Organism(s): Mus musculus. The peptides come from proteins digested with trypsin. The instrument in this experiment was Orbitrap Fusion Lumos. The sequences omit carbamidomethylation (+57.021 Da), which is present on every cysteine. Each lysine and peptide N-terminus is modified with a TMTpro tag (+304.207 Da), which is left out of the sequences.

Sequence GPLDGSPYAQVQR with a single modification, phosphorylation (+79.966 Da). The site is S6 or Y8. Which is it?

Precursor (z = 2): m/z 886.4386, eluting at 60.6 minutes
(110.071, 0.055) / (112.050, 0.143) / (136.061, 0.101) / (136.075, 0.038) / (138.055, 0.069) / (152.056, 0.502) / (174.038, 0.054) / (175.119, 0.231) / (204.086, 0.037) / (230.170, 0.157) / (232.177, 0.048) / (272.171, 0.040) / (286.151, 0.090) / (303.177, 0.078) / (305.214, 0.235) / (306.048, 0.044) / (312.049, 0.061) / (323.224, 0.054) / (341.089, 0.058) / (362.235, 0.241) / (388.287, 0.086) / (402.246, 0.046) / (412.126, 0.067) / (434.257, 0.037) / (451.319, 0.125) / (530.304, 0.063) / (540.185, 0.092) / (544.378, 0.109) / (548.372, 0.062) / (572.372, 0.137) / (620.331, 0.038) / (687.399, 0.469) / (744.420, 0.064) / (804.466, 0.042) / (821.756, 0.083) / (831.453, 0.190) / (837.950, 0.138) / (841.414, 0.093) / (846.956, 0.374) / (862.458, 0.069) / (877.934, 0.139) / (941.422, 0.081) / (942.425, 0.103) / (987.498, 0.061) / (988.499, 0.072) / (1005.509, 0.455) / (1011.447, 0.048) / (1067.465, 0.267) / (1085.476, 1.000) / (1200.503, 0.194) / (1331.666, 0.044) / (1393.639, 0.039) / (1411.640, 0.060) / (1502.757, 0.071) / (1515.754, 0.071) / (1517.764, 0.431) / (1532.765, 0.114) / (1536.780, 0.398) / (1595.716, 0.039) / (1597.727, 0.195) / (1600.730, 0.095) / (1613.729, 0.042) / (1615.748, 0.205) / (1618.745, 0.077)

Answer: Y8 (GPLDGSPY[Phospho]AQVQR). b6+ at 831.453 and y7+ at 941.422 can be explained by Y8 but not by S6.

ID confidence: high
Peak labels: 136.075 is Y immonium | 175.119 is y1+ | 286.151 is y2-NH3+ | 303.177 is y2+ | 305.214 is cleaved tag | 341.089 is PY[Phospho] internal | 362.235 is b1+ | 402.246 is y3+ | 412.126 is PY[Phospho]A internal | 530.304 is y4+ | 540.185 is PY[Phospho]AQ internal | 544.378 is a3+ | 572.372 is b3+ | 687.399 is b4+ | 744.420 is b5+ | 831.453 is b6+ | 941.422 is y7+ | 1067.465 is y9-H2O+ | 1085.476 is y9+ | 1200.503 is y10+